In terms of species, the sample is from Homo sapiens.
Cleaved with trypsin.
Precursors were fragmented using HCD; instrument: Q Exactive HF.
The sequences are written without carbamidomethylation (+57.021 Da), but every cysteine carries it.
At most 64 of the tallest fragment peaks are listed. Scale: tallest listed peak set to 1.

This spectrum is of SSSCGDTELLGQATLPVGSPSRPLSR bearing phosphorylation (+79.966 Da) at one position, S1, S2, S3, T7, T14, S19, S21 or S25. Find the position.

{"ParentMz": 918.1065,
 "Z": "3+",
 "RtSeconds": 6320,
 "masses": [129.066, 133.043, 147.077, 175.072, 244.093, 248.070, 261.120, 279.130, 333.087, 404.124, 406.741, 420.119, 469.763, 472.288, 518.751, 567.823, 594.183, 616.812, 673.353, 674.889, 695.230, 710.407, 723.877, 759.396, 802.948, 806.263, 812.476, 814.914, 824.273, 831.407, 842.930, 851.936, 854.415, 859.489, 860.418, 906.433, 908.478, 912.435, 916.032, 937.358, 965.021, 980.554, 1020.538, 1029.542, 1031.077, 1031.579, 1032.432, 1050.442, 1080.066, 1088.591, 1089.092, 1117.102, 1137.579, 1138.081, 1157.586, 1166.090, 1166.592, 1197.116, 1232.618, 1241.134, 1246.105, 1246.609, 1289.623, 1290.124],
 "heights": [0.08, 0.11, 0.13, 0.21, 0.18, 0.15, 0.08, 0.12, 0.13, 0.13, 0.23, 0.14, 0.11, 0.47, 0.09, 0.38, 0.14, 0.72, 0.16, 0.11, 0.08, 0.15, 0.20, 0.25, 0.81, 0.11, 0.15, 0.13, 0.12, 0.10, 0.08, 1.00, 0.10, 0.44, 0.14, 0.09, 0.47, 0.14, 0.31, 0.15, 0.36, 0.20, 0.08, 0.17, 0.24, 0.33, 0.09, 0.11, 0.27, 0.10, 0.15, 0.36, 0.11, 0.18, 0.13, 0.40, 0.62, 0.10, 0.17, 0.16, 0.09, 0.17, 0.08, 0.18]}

It sits on S19: SSSCGDTELLGQATLPVGS(+79.97)PSRPLSR. The ions y7++ at 406.741 and y7 at 812.476 fit S19 and not S21. The site that agrees with y11++ at 616.812, y12++ at 673.353 and y11 at 1232.618 is S19 and not T14. When tested against y7++ at 406.741, y4 at 472.288 and y7 at 812.476, the placement at S19 holds and the placement at S25 does not.

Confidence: 0.99
Fragment ions: 133.043: immonium C(cam); 147.077: a2; 175.072: b2; 244.093: b3-H2O; 248.070: int. SC; 333.087: int. CGD; 404.124: b4-H2O; 406.741: y7++; 420.119: int. SCGD; 469.763: y9-H3PO4++; 472.288: y4; 518.751: y9++; 567.823: y11-H3PO4++; 594.183: b6; 616.812: y11++; 673.353: y12++; 674.889: y13-H3PO4++; 695.230: b7; 710.407: y14-H3PO4++; 723.877: y13++; 759.396: y14++; 802.948: y16-H3PO4++; 806.263: b8-H2O; 812.476: y7; 814.914: y15-NH3++; 824.273: b8; 842.930: y16-H2O++; 851.936: y16++; 859.489: y17-H3PO4++; 908.478: y17++; 912.435: p-NH3+++; 916.032: y18-H3PO4++; 937.358: b9; 965.021: y18++; 980.554: y19-H3PO4++; 1020.538: y19-H2O++; 1029.542: y19++; 1031.077: y20-H3PO4++; 1031.579: y20-H3PO4++ M+1; 1032.432: b10-H2O; 1050.442: b10; 1080.066: y20++; 1088.591: y21-H3PO4++; 1089.092: y21-H3PO4++ M+1; 1117.102: y22-H3PO4++; 1137.579: y21++; 1138.081: y21++ M+1; 1157.586: y22-NH3++; 1166.090: y22++; 1166.592: y22++ M+1; 1197.116: y23-H3PO4++; 1232.618: y11; 1246.105: y23++; 1246.609: y23++ M+1; 1289.623: y24++; 1290.124: y24++ M+1